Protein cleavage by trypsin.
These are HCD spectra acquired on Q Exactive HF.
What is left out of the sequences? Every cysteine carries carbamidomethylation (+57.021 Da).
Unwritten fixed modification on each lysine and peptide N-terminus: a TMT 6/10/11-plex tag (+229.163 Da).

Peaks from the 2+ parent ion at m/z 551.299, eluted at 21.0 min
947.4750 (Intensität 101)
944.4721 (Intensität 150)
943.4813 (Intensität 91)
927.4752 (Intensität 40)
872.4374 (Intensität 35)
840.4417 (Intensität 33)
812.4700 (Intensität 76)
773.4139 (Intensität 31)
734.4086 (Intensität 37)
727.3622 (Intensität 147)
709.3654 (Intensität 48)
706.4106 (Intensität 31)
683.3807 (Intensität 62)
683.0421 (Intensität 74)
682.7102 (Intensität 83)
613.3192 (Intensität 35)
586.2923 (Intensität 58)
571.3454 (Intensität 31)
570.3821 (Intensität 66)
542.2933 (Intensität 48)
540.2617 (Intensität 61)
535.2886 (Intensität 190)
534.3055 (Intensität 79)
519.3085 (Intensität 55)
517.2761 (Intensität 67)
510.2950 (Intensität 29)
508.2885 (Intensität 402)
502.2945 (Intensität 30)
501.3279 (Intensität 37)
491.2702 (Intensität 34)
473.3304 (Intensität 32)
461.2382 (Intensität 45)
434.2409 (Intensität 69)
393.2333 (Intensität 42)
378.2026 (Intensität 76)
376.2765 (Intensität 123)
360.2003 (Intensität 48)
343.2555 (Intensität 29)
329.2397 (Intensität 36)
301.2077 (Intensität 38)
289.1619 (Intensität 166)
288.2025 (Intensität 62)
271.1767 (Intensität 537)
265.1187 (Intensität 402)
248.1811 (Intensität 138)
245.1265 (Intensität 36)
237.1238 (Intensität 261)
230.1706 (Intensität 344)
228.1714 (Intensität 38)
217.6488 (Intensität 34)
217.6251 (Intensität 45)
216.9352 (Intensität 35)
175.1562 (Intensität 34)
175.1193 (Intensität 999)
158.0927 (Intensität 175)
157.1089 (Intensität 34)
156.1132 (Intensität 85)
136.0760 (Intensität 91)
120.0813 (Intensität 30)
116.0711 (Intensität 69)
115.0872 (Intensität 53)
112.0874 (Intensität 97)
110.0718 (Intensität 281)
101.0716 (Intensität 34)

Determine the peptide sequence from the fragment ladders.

Precursor m/z 551.299 at 2+ works out to 1100.583 Da neutral mass.

b ladder (N-terminus first), start = proton (1.007):
b1 393.2333: +392.2260 = Y with the terminal +229.16
b3 613.3192: +220.0859 = maybe G + Y; order not shown
b4 727.3622: +114.0430 = N
b5 840.4417: +113.0795 = L/I
b6 927.4752: +87.0335 = S
End of the b ladder to MH+ - H2O: 156.10 = R

That gives Y<gap 220.0859>NLSR; these steps do not settle the rest. Read L as L or I.

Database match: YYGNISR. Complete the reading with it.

YG accounts for the 220.0859 gap (calc. 220.085).
Whole peptide: calculated 1100.582 Da, measured 1100.583.

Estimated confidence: near certain
Labelled peaks: 175.1193 [y1], 709.3654 [y6], 393.2333 [b1], 613.3192 [b3], 727.3622 [b4], 840.4417 [b5], 927.4752 [b6], 157.1089 [y1-H2O], 158.0927 [y1-NH3], 245.1265 [y2-NH3], 542.2933 [p-H2O^2], 112.0874 [imm(R-NH3)], 136.0760 [imm(Y)], 230.1706 [whole tag]